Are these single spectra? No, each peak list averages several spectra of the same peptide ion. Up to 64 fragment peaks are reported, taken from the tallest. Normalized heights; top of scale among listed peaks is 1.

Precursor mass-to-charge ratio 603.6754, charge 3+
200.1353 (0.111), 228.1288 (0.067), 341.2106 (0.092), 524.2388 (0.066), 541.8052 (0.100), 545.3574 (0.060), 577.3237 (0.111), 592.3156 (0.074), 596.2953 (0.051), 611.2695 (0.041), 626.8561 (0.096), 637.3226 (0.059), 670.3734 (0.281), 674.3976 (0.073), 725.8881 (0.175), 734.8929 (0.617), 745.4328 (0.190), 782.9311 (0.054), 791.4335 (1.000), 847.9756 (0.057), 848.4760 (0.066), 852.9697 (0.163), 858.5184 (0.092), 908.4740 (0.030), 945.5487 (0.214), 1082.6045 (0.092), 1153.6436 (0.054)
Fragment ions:
545.3574 → y5
674.3976 → y6
745.4328 → y7
858.5184 → y8
945.5487 → y9
1082.6045 → y10
541.8052 → y10(2+)
1153.6436 → y11
577.3237 → y11(2+)
626.8561 → y12(2+)
670.3734 → y13(2+)
734.8929 → y14(2+)
791.4335 → y15(2+)
847.9756 → y16(2+)
228.1288 → b2
341.2106 → b3
725.8881 → y14-H2O(2+)
200.1353 → a2
848.4760 → y16(2+) isotope
Match: NLLESVAHSIAEATLLK
Match confidence: secure, 99%
Elemental formula: C80H137N21O26

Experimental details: The sample was taken from Zea mays. Spectra were acquired by CID fragmentation.